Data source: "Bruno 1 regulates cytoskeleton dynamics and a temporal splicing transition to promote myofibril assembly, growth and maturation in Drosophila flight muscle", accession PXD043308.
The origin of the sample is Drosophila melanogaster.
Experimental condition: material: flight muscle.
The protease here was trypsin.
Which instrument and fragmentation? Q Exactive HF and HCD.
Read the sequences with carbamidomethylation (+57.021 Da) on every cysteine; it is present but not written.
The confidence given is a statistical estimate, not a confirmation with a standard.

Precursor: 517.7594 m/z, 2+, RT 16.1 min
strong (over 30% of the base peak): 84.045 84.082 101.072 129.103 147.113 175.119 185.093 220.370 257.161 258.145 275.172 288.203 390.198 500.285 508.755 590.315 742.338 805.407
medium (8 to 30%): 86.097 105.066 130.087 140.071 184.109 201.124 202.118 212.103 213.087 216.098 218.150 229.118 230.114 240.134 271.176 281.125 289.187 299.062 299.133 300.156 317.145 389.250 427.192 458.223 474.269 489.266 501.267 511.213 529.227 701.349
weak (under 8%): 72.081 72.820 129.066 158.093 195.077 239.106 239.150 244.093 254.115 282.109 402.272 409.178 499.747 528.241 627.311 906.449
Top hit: QTSQTVDQK
Est. probability: 0.99
Runners-up: none in contention
PTMs: none
Molecular formula: C41H71N13O18
Theoretical neutral mass: 1033.5040 Da
Mass error: +0.2 ppm
Matched intensity: 58%
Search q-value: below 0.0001
Residues whose order the peaks leave open: none
Ions assigned: 258.145 is y2-NH3 | 275.172 is y2 | 742.338 is b7-H2O | 129.103 is y1-H2O | 147.113 is y1 | 590.315 is y5 | 508.755 is precursor-H2O^2 | 390.198 is y3 | 257.161 is y2-H2O | 101.072 is a1 | 84.045 is imm. Q-NH3 | 84.082 is imm. K-NH3 | 805.407 is y7 | 130.087 is y1-NH3 | 216.098 is SQ internal | 212.103 is b2-H2O | 489.266 is y4 | 299.133 is b3-H2O | 213.087 is b2-NH3 | 701.349 is y6-NH3 | 230.114 is b2 | 317.145 is b3 | 427.192 is b4-H2O | 202.118 is a2 | 201.124 is TV internal | 529.227 is b5-NH3 | 528.241 is b5-H2O | 72.081 is imm. V | 627.311 is b6-H2O | 906.449 is y8 | 244.093 is DQ internal